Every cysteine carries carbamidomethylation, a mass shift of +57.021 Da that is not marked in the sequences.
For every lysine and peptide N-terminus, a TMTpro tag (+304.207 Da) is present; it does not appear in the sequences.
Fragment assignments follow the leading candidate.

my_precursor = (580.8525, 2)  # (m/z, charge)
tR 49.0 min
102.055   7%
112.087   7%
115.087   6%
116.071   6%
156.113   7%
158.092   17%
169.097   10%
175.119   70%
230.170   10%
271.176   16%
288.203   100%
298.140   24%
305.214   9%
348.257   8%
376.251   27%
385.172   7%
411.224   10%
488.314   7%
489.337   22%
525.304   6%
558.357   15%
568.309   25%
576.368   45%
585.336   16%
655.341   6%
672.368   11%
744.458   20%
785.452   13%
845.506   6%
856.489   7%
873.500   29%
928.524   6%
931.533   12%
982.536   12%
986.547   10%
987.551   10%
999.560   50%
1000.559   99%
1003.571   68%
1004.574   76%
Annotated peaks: y1 (175.119), y2 (288.203), y5 (585.336), y6 (672.368), y7 (785.452), b1 (376.251), b2 (489.337), b3 (576.368), b5 (744.458), b6 (873.500), y1-NH3 (158.092), y2-NH3 (271.176), y5-NH3 (568.309), y6-NH3 (655.341), b3-H2O (558.357), a1 (348.257), a6 (845.506), PA internal (169.097), PAE internal (298.140), SPAE internal (385.172), PAEL internal (411.224), E immonium (102.055), R-NH3 immonium (112.087), tag ion (305.214)
Rank 1: ALSPAELR (99%)
Elemental formula: C45[13C]7H90N12[15N]2O15
Theoretical neutral mass: 1159.6886 Da
Precursor mass error: +1.6 ppm
Backbone bonds with an ion: 6 of 7
Source protein: Protein scribble homolog (SCRIB, Q14160)
Location: 1484-1491
Precursor neutral mass: 1159.690 Da
Order not fixed by the main ion series: P4-A5

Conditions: Digested with trypsin. Dissociation method: HCD.